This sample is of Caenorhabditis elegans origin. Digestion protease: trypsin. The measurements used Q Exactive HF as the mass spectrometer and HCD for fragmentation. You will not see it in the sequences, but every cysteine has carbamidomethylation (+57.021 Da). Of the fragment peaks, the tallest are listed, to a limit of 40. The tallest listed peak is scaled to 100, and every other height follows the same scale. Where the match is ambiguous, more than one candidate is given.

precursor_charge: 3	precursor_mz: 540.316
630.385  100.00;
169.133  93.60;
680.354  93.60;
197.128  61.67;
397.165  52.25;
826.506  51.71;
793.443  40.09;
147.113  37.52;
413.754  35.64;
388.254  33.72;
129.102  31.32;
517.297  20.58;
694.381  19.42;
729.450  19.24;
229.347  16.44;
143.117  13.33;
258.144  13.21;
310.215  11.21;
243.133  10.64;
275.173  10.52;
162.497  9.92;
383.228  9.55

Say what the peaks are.
147.113 y1+
275.173 y2+
388.254 y3+
517.297 y4+
630.385 y5+
729.450 y6+
826.506 y7+
413.754 y7++
397.165 b3+
680.354 b6+
793.443 b7+
129.102 y1-H2O+
258.144 y2-NH3+
169.133 internal PV-CO
197.128 internal PV
243.133 internal IE
310.215 internal LPV

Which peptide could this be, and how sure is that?
  VCHLLGLPVIELQK - 0.99